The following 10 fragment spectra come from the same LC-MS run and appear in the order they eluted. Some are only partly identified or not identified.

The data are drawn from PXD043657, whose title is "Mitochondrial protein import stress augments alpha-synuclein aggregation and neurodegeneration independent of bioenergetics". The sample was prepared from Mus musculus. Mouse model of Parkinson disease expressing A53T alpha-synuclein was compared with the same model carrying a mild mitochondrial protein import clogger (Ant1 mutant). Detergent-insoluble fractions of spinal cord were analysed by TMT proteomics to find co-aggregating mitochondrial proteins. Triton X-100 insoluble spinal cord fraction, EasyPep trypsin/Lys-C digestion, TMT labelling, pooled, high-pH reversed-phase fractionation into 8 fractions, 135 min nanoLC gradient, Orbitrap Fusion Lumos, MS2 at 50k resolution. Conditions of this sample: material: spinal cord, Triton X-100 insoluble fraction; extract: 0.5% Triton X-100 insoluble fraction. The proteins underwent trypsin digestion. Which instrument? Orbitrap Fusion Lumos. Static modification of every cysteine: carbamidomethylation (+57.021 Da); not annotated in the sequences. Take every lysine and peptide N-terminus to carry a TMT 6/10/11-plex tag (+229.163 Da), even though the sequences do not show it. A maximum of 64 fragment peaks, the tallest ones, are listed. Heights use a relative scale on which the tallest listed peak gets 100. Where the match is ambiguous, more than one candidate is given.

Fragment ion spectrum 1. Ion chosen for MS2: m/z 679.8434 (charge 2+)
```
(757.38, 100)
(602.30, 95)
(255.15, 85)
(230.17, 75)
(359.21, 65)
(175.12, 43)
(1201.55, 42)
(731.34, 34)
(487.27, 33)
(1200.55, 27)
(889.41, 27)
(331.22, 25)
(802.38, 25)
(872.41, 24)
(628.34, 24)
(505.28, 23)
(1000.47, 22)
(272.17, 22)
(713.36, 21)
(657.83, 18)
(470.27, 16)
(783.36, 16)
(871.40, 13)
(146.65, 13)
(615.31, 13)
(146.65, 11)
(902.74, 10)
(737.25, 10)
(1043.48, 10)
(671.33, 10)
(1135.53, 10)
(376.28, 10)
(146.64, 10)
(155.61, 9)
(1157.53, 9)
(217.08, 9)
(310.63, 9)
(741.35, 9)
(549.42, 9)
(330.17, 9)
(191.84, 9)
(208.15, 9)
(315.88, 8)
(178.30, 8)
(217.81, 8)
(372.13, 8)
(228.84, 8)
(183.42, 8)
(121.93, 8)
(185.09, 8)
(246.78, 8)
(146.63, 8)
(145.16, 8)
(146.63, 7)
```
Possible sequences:
- EQN[Deamidated]EASPTPR (prob. 0.99)
Error: +3.4 ppm
Bonds covered: 8 of 9
Protein match: Tubulointerstitial nephritis antigen-like (Tinagl1, Q99JR5)
Residues: 298-307
Species: Mus musculus
Neutral mass: 1357.672 Da
Stretches of unproven order: P7-T8
Matched peaks: 175.12 is y1, 185.09 is int SP, 230.17 is tag ion, 255.15 is y2-NH3, 272.17 is y2, 331.22 is a1, 359.21 is b1, 470.27 is y4, 487.27 is b2, 602.30 is b3, 628.34 is y6, 671.33 is p-NH3++, 731.34 is b4, 757.38 is y7, 802.38 is b5, 871.40 is b6-H2O, 872.41 is y8, 889.41 is b6, 1000.47 is y9

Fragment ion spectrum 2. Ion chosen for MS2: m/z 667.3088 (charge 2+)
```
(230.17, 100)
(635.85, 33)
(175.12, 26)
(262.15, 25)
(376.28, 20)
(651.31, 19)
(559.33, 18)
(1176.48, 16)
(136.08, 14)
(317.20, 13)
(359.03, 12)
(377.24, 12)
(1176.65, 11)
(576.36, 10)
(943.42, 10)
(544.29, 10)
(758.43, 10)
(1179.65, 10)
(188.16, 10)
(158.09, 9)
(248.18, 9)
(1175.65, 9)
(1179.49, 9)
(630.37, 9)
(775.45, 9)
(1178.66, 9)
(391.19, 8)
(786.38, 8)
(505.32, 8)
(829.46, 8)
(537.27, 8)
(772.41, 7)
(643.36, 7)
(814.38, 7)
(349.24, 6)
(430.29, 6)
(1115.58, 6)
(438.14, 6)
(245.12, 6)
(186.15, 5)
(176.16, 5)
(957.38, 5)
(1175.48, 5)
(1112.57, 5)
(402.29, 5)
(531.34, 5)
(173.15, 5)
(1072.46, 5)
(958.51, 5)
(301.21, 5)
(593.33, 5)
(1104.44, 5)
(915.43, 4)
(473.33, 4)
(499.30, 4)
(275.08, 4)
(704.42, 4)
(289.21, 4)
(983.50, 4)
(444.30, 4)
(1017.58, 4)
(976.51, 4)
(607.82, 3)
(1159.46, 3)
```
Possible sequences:
- FCNYEESR (prob. 0.99)
Error: +4.4 ppm
Bonds covered: 7 of 7
Protein match: 4-aminobutyrate aminotransferase, mitochondrial (Abat, P61922)
Residues: 74-81
Species: Mus musculus
Neutral mass: 1332.603 Da
Termini: one end was not made by the enzyme
Stretches of unproven order: none
Matched peaks: 136.08 is imm(Y), 158.09 is y1-NH3, 175.12 is y1, 230.17 is tag ion, 245.12 is y2-NH3, 262.15 is y2, 349.24 is a1, 377.24 is b1, 391.19 is y3, 438.14 is int CNY, 537.27 is b2, 651.31 is b3, 786.38 is a4, 814.38 is b4, 915.43 is a5, 943.42 is b5, 957.38 is y7, 1072.46 is b6

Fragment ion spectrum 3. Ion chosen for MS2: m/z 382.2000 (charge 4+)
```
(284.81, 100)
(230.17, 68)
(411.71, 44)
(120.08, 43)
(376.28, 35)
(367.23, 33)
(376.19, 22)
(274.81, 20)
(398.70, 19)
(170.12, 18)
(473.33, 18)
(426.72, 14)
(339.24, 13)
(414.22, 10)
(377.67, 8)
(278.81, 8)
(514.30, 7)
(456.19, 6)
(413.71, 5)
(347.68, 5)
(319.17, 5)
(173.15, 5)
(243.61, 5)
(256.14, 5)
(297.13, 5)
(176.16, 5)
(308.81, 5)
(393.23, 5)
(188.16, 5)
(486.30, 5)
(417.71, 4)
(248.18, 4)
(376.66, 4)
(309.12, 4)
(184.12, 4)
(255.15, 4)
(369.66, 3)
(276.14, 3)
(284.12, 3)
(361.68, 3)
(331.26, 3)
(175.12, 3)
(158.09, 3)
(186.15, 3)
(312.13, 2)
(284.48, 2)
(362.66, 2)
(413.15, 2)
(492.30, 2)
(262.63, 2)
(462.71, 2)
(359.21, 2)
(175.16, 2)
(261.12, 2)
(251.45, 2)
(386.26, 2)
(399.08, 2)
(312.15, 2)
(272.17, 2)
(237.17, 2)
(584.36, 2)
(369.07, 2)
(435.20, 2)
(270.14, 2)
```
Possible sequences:
- HFISGDEPK with a calcium ion in place of two protons (+37.947 Da) (unlocalised) (prob. 0.90)
Protein match: 2',3'-cyclic-nucleotide 3'-phosphodiesterase (Cnp, P16330)
Residues: 224-232
Species: Mus musculus
Neutral mass: 1524.771 Da
Matched peaks: 120.08 is imm(F), 184.12 is b1++, 230.17 is tag ion, 237.17 is y2++, 339.24 is a1, 367.23 is b1, 369.66 is y4-NH3++, 376.28 is y1, 462.71 is b6++, 473.33 is y2, 486.30 is a2, 514.30 is b2, 584.36 is y3-H2O

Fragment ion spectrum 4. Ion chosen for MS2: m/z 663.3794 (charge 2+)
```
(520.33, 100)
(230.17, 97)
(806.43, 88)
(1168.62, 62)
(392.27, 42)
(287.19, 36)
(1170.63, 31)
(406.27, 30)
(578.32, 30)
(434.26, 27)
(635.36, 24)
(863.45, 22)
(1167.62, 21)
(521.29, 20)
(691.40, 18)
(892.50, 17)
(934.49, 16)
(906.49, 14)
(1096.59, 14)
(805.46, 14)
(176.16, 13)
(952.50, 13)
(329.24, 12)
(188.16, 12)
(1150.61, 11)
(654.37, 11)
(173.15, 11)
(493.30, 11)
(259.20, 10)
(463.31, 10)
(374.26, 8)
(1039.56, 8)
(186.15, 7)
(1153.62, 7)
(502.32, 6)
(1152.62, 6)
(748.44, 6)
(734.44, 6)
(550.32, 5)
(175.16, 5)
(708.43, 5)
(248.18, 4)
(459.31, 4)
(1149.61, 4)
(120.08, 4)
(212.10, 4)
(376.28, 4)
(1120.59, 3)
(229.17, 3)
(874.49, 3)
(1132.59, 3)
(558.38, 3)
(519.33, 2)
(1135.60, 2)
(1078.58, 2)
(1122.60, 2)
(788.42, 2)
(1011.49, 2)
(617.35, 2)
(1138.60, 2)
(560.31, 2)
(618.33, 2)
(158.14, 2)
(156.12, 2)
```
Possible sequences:
- GYQQ[Deamidated]VGSK (prob. 0.95)
Error: +3.8 ppm
Bonds covered: 5 of 7
Protein match: Protein disulfide isomerase Creld1 (Creld1, Q91XD7)
Residues: 295-302
Species: Mus musculus
Neutral mass: 1324.744 Da
Stretches of unproven order: Y2-Q3, Q4-V5
Matched peaks: 230.17 is tag ion, 259.20 is a1, 287.19 is b1, 376.28 is y1, 463.31 is y2, 502.32 is y3-H2O, 520.33 is y3, 550.32 is a3, 560.31 is b3-H2O, 578.32 is b3, 654.37 is p-H2O++, 748.44 is y5, 788.42 is b5-H2O, 806.43 is b5, 863.45 is b6, 1039.56 is y7

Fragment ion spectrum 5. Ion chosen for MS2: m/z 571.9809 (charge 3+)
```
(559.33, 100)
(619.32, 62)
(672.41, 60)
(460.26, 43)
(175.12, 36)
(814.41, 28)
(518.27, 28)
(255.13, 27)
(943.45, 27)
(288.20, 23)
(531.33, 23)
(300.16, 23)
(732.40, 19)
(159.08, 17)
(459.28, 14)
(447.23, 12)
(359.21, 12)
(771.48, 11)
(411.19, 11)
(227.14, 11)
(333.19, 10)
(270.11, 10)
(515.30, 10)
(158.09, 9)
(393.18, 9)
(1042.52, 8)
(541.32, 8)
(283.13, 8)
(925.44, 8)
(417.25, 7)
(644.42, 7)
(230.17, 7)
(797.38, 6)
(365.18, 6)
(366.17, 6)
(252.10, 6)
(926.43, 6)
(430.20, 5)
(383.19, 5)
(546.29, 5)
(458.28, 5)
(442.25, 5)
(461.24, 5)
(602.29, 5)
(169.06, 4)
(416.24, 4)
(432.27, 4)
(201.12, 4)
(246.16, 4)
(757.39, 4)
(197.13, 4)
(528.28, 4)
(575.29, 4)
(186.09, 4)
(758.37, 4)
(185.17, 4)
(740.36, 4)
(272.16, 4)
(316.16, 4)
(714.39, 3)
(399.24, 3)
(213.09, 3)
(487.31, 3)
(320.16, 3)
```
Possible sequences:
- ETVIVEGQT[Dehydrated]EEIR (prob. 0.85)
- other (prob. 0.15)
Error: +3.6 ppm
Bonds covered: 11 of 12
Protein match: Neurofilament heavy polypeptide (Nefh, P19246)
Residues: 451-463
Species: Mus musculus
Neutral mass: 1712.921 Da
Stretches of unproven order: Q8-T9
Matched peaks: 158.09 is y1-NH3, 175.12 is y1, 186.09 is int GQ, 201.12 is int TV, 213.09 is int T[Dehydrated]E, 230.17 is tag ion, 288.20 is y2, 359.21 is b1, 399.24 is y3-H2O, 417.25 is y3, 432.27 is a2, 442.25 is b2-H2O, 460.26 is b2, 528.28 is y4-H2O, 531.33 is a3, 541.32 is b3-H2O, 546.29 is y4, 559.33 is b3, 644.42 is a4, 672.41 is b4, 740.36 is y6-NH3, 757.39 is y6, 771.48 is b5, 797.38 is y7-NH3, 814.41 is y7, 925.44 is y8-H2O, 926.43 is y8-NH3, 943.45 is y8, 1042.52 is y9

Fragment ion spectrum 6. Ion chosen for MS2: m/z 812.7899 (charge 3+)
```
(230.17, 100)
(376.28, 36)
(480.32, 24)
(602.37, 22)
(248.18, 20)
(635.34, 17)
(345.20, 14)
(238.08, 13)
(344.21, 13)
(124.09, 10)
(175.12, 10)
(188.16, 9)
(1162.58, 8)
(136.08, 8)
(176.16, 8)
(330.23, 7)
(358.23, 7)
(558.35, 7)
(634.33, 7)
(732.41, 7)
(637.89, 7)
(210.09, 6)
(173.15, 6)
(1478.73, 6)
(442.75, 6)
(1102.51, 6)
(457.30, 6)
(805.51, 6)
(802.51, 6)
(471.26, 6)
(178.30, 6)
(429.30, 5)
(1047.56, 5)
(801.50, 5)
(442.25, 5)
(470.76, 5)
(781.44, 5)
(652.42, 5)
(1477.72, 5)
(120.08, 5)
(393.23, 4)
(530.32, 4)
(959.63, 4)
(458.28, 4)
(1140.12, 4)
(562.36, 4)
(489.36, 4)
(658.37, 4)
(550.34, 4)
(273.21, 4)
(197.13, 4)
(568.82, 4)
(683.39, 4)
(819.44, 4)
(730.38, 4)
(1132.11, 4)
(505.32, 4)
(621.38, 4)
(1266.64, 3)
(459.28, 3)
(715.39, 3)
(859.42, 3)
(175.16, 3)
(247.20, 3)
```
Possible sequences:
- NLTSSSLN[Deamidated]DISDKPEK (prob. 0.98)
Error: +4.7 ppm
Bonds covered: 11 of 15
Protein match: Electrogenic sodium bicarbonate cotransporter 1 (Slc4a4, O88343)
Residues: 252-267
Species: Mus musculus
Neutral mass: 2435.348 Da
Stretches of unproven order: L7-N8, I10-D12
Matched peaks: 230.17 is tag ion, 344.21 is b1, 376.28 is y1, 429.30 is a2, 457.30 is b2, 480.32 is y4++, 505.32 is y2, 558.35 is b3, 602.37 is y3, 637.89 is y7++, 715.39 is b5-NH3, 732.41 is b5, 819.44 is b6, 959.63 is y4, 1047.56 is b8, 1162.58 is b9, 1477.72 is b12, 1478.73 is b12 M+1

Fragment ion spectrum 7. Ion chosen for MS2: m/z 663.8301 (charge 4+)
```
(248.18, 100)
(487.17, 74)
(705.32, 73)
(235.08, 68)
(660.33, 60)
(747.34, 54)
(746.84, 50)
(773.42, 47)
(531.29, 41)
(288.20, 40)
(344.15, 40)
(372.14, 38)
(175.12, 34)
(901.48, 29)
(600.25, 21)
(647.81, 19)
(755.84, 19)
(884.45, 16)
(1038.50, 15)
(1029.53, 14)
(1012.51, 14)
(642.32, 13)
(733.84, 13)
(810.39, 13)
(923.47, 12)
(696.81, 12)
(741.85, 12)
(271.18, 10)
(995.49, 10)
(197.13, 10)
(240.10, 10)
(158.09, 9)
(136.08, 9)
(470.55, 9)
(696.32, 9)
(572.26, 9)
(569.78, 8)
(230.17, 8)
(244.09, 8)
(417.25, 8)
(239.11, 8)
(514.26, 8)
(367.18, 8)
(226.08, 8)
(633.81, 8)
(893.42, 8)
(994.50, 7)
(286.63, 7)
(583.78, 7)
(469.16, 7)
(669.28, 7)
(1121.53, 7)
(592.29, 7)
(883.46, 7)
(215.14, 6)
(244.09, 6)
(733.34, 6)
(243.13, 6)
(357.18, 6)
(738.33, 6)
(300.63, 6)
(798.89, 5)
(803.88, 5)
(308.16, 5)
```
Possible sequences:
- HNHDLSSYQ[Ammonia-loss]DTIQQLENELR (prob. 0.65)
- HN[Ammonia-loss]HDLSSYQDTIQQLENELR (prob. 0.05)
- other (prob. 0.30)
Localization is not certain.
Neutral mass: 2651.291 Da
Matched peaks, taking the likeliest candidate: 136.08 is imm(Y), 158.09 is y1-NH3, 175.12 is y1, 197.13 is int TI-H2O, 215.14 is int TI, 226.08 is int EN-H2O, 230.17 is tag ion, 243.13 is int LE, 244.09 is int EN, 271.18 is y2-NH3, 288.20 is y2, 357.18 is int LEN, 367.18 is b4++, 417.25 is y3, 470.55 is b10+++, 514.26 is y4-NH3, 531.29 is y4, 583.78 is b8-NH3++, 592.29 is b8++, 642.32 is y5-H2O, 647.81 is b9++, 660.33 is y5, 696.32 is b10-H2O++, 696.81 is b10-H2O++ M+1, 705.32 is b10++, 746.84 is b11-H2O++, 747.34 is b11-H2O++ M+1, 755.84 is b11++, 773.42 is y6, 883.46 is y7-H2O, 884.45 is y7-NH3, 901.48 is y7, 1012.51 is y8-NH3, 1029.53 is y8

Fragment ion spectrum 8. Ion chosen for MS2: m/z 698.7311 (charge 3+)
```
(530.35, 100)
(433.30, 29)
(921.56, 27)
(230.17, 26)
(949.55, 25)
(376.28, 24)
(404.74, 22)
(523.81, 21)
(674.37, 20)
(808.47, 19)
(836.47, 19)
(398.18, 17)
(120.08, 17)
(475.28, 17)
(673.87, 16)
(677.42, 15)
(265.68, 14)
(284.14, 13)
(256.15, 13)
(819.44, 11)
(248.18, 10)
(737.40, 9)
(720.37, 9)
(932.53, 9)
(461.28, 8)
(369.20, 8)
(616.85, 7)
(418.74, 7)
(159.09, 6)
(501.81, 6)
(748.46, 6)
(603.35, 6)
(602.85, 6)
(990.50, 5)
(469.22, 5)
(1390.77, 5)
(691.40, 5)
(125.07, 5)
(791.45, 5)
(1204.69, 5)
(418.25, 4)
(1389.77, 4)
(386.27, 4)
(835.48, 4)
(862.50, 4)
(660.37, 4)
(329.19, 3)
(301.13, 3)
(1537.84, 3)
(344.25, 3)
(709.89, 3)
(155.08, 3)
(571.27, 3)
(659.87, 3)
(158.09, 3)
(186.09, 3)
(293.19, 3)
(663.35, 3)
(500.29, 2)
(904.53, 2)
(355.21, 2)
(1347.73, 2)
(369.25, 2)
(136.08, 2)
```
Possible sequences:
- RMYGVLPWNAFPGK (prob. 0.99)
Error: +3.1 ppm
Bonds covered: 11 of 13
Protein match: Myelin proteolipid protein (Plp1, P60202)
Residues: 205-218
Species: Mus musculus
Neutral mass: 2093.171 Da
Termini: one end was not made by the enzyme
Stretches of unproven order: M2-G4
Matched peaks: 120.08 is imm(F), 136.08 is imm(Y), 155.08 is int PG, 158.09 is int NA-CO, 159.09 is imm(W), 186.09 is int NA, 230.17 is tag ion, 256.15 is int PW-CO, 265.68 is y3++, 284.14 is int PW, 301.13 is int WN, 369.20 is b4++, 376.28 is y1, 386.27 is b1, 398.18 is int PWN, 418.74 is b5++, 433.30 is y2, 469.22 is int PWNA, 475.28 is b6++, 500.29 is b2-NH3, 523.81 is b7++, 530.35 is y3, 616.85 is b8++, 663.35 is b3-NH3, 673.87 is b9++, 674.37 is b9++ M+1, 677.42 is y4, 720.37 is b4-NH3, 737.40 is b4, 748.46 is y5, 808.47 is a5, 819.44 is b5-NH3, 836.47 is b5, 862.50 is y6, 921.56 is a6, 932.53 is b6-NH3, 949.55 is b6

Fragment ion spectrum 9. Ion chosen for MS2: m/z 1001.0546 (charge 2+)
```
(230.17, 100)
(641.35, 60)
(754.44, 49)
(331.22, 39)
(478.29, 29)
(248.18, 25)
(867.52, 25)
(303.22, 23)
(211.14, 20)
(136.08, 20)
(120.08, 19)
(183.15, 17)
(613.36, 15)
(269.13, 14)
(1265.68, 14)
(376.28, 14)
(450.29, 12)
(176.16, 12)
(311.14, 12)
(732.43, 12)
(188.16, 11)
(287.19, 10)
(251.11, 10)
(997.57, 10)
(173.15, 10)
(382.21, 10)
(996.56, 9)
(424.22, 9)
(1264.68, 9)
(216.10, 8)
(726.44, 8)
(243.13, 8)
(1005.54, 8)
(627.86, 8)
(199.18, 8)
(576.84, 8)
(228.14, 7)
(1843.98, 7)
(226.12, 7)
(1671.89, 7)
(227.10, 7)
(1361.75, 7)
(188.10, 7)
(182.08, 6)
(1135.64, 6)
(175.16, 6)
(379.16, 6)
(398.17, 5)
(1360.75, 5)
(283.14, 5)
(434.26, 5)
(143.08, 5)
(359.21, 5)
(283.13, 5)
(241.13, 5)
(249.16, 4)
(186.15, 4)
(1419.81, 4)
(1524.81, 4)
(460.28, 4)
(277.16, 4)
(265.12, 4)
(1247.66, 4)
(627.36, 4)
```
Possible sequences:
- TFYIIEREPLINTY (prob. 0.99)
Error: +6.2 ppm
Bonds covered: 9 of 13
Protein match: Trafficking protein particle complex subunit 5 (Trappc5, Q9CQA1)
Residues: 114-127
Species: Mus musculus
Neutral mass: 2000.095 Da
Termini: one end was not made by the enzyme
Stretches of unproven order: E8-N12
Matched peaks: 120.08 is imm(F), 136.08 is imm(Y), 182.08 is y1, 183.15 is int PL-CO, 188.10 is int NT-CO, 211.14 is int PL, 216.10 is int NT, 227.10 is int EP, 228.14 is int IN, 230.17 is tag ion, 243.13 is int IE, 249.16 is int YI-CO, 265.12 is y2-H2O, 277.16 is int YI, 283.13 is y2, 283.14 is int FY-CO, 303.22 is a1, 311.14 is int FY, 331.22 is b1, 379.16 is y3-H2O, 424.22 is int FYI, 450.29 is a2, 460.28 is b2-H2O, 478.29 is b2, 576.84 is b7++, 613.36 is a3, 641.35 is b3, 726.44 is a4, 754.44 is b4, 867.52 is b5, 996.56 is b6, 997.57 is b6 M+1, 1005.54 is y8, 1135.64 is b7-NH3, 1247.66 is y10, 1264.68 is b8-NH3, 1360.75 is y11, 1361.75 is y11 M+1

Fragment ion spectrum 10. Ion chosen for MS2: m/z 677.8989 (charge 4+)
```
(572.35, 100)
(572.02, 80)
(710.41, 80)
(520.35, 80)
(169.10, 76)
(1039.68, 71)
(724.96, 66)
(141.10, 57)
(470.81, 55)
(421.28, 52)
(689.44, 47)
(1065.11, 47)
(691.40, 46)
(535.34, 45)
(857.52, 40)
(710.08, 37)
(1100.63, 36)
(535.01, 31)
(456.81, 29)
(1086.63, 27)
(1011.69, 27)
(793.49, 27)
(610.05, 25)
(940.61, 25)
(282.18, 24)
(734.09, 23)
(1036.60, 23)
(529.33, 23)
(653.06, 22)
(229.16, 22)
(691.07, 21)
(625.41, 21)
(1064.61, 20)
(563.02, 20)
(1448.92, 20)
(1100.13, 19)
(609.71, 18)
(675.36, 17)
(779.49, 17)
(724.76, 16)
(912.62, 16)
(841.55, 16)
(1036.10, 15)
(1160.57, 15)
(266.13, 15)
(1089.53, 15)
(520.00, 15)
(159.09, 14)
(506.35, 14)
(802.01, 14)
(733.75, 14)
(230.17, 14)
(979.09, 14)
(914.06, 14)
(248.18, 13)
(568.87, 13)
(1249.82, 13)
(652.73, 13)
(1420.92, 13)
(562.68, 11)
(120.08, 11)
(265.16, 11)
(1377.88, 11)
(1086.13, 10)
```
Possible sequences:
- RLTIQVVPIQAHQIEN[Deamidated]GALPALP (prob. 0.90)
Error: +2.8 ppm
Bonds covered: 15 of 22
Protein match: Isoform 2 of Glial fibrillary acidic protein (Gfap, P03995-2)
Residues: 406-428
Species: Mus musculus
Neutral mass: 2707.566 Da
Stretches of unproven order: R1-Q5, L19-A21, L22-P23
Matched peaks: 141.10 is int PA-CO, 169.10 is int PA, 229.16 is y2, 230.17 is tag ion, 266.13 is int HQ, 282.18 is y3-H2O, 421.28 is b5++, 470.81 is b6++, 520.35 is b7++, 529.33 is b12+++, 568.87 is b8++, 572.02 is b13+++, 572.35 is b13+++ M+1, 609.71 is b14+++, 610.05 is b14+++ M+1, 625.41 is b9++, 652.73 is b15+++, 653.06 is b15+++ M+1, 675.36 is int PIQAHQ, 689.44 is b10++, 691.07 is b16+++, 691.40 is b16+++ M+1, 710.08 is b17+++, 710.41 is b17+++ M+1, 724.96 is b11++, 733.75 is b18+++, 734.09 is b18+++ M+1, 793.49 is b12++, 841.55 is b5, 857.52 is b13++, 912.62 is a6, 914.06 is b14++, 940.61 is b6, 1011.69 is a7, 1036.10 is b16++, 1036.60 is b16++ M+1, 1039.68 is b7, 1064.61 is b17++, 1065.11 is b17++ M+1, 1100.13 is b18++, 1100.63 is b18++ M+1, 1249.82 is b9, 1377.88 is b10, 1420.92 is a11, 1448.92 is b11